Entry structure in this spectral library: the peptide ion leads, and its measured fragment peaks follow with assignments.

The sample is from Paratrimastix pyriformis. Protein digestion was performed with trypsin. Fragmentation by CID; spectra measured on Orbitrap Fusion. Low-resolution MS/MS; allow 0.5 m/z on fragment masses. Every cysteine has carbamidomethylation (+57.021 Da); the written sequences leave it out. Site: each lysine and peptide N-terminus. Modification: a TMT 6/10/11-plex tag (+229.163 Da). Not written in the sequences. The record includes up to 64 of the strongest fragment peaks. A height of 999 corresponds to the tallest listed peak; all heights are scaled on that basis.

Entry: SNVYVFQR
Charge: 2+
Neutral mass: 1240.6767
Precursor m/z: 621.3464
226.2[36],
230.3[237],
231.3[62],
244.3[37],
259.1[29],
268.2[32],
269.2[49],
276.2[115],
286.2[69] y2-NH3,
317.3[108] b1,
349.3[33],
350.3[54],
355.2[45],
377.3[223],
378.3[251],
396.8[48],
403.2[37] a2,
413.1[30],
415.3[56],
416.3[148],
431.2[156] b2,
433.2[149] y3-NH3,
450.3[123] y3,
502.4[171] a3,
522.5[29],
530.3[338] b3,
532.2[38] y4-NH3,
549.3[73] y4,
564.3[31],
566.8[27],
567.7[146],
589.3[76],
598.4[41],
599.3[36],
600.2[117],
600.9[27],
603.6[142],
604.4[58],
606.3[103],
612.6[999] p-H2O²⁺,
613.7[52],
665.3[42],
693.4[592] b4,
695.2[43],
712.4[286] y5,
764.4[83],
791.4[31],
792.5[988] b5,
793.8[59],
811.6[145] y6,
908.5[39] y7-NH3,
911.5[39],
925.5[192] y7,
939.6[419] b6,
956.5[59],
1012.5[222],
1039.5[61],
1066.5[35],
1067.7[350] b7,
1083.6[458],
1084.6[553],
1085.5[182],
1086.6[94],
1087.7[197]
//
Est. probability: 99%

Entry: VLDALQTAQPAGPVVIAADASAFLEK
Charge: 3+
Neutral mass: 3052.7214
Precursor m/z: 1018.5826
376.3[179] y1,
505.3[258] y2,
506.3[70] y2+i,
512.4[53],
521.3[56],
618.4[167] y3,
634.2[64],
741.6[59] b5,
765.5[511] y4,
766.4[192] y4+i,
831.5[140],
836.5[113] y5,
837.7[85],
845.4[62] b15²⁺,
846.0[78],
901.8[54],
902.5[130] b16²⁺,
923.4[153] y6,
924.6[81] y6+i,
937.7[120] b17²⁺,
943.3[261] y17²⁺,
944.5[69],
957.3[227],
962.7[109],
970.7[59] b7,
971.7[54],
973.5[157] b18²⁺,
992.6[103],
993.6[78],
994.5[53],
1036.4[46],
1041.7[184] b8,
1042.7[137],
1049.5[78],
1063.1[118],
1066.3[130] b20²⁺,
1067.2[73],
1072.3[63],
1083.6[92],
1084.7[49],
1100.0[52],
1102.6[78],
1103.5[52],
1109.8[169] b21²⁺ or y8,
1110.7[86],
1136.5[184],
1169.8[999] b9,
1170.8[498] b9+i,
1171.9[125],
1180.8[79] y9,
1181.8[48] y9+i,
1219.3[342],
1267.9[84],
1275.8[231],
1337.9[92] b11,
1338.8[80] b11+i,
1339.7[57],
1340.3[55],
1380.9[46],
1394.8[100] b12,
1395.8[46] b12+i,
1509.9[72],
1510.9[121],
1690.0[63] b15
//
Est. probability: 99%

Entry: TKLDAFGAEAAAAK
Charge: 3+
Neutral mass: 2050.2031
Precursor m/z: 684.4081
230.3[75],
376.3[313] y1,
377.3[84] y1+i,
447.4[525] y2,
458.8[999] b4²⁺,
494.6[103] b5²⁺,
518.3[605] y3,
519.1[68],
554.1[75],
568.0[281] b6²⁺,
571.3[69],
572.1[70],
575.4[81],
576.5[71],
577.3[70],
589.5[591] y4,
594.3[135],
596.3[244] b7²⁺,
618.2[85],
621.2[76],
622.0[84],
632.0[567] b8²⁺,
634.8[88],
637.4[89],
649.1[98],
652.3[533],
657.7[208],
660.4[285] y5,
662.3[94],
663.2[646],
664.3[78],
666.9[117],
667.8[90],
668.4[89],
669.3[80],
671.7[130],
672.5[217],
673.4[101],
675.2[228],
676.0[109],
678.6[68] p-H2O³⁺,
696.4[611] b9²⁺,
731.9[998] b10²⁺,
732.9[121],
734.5[67],
753.5[99],
757.4[108],
759.2[100],
767.5[980] b11²⁺,
789.5[236] y6,
792.5[118],
802.9[616] b12²⁺,
822.6[82],
838.6[312] b13²⁺,
860.7[98],
902.5[87],
917.7[118] y8,
946.8[127],
947.5[170],
948.2[202],
949.1[147],
1135.7[206] y10,
1212.8[134],
1213.8[82]
//
Est. probability: 99%

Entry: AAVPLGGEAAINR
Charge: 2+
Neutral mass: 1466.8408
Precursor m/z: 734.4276
230.3[63],
272.1[11],
273.3[40] a1,
301.3[129] b1,
344.3[59] a2,
371.3[18],
372.3[357] b2,
373.4[10] b2+i,
398.3[11],
443.3[129] a3,
454.3[13],
462.8[19],
470.4[23],
471.3[460] b3,
472.2[17] b3+i,
473.2[12],
498.3[25],
499.3[13],
524.9[10],
533.9[12],
544.4[127] y5,
627.4[18],
681.4[55] b5,
702.3[35],
704.2[13],
712.6[18],
713.6[72] y7-NH3,
716.2[16],
717.2[12],
725.3[39],
726.0[97],
787.4[57] y8,
795.5[13] b7,
900.5[20] y9,
924.6[77] b8,
979.6[18],
980.6[27] y10-NH3,
995.7[20] b9,
997.7[999] y10,
1066.6[45] b10,
1096.7[93] y11,
1097.5[11] y11+i,
1167.8[107] y12,
1168.8[18] y12+i,
1179.8[28] b11,
1238.8[48],
1293.9[35] b12,
1309.9[16],
1310.8[23],
1311.9[57],
1312.9[63],
1314.0[31]
//
Est. probability: 99%

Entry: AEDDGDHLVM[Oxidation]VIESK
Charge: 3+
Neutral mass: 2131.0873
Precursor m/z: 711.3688
230.2[47],
237.5[58],
376.4[92] y1,
447.3[52],
460.5[116],
463.3[166] y2,
464.2[69] y2+i,
471.3[56],
473.4[206],
474.3[144],
475.3[70],
485.4[230] b7²⁺,
518.1[129],
541.7[196] b8²⁺,
542.3[85],
544.2[48],
545.2[123] b3,
546.4[45] b3+i,
562.4[51],
591.5[377] b9²⁺,
592.4[198],
593.5[105],
633.0[100],
645.6[60],
660.1[80] b4,
661.0[60],
664.9[454] b10²⁺,
665.9[62],
666.9[62],
676.6[46],
678.1[52],
679.6[154],
682.8[90],
687.3[764] y4-H2O,
688.3[73],
689.1[45],
690.3[265],
692.7[70],
699.7[69],
702.8[212],
705.3[231] y4 or b11-H2O²⁺,
706.5[60],
737.3[109] y11²⁺,
757.3[47],
760.5[48],
761.6[291],
771.1[161] b12²⁺,
785.1[999],
804.2[124] y5 or a6,
805.3[56],
832.4[58] b6,
835.3[82] b13²⁺,
836.0[158],
843.9[108],
879.2[59] b14²⁺,
887.4[50],
916.6[52] y14²⁺,
951.6[122] y6,
952.6[115],
988.8[181],
990.0[122],
1050.6[45] y7,
1177.1[53],
1267.0[44]
//
Est. probability: 99%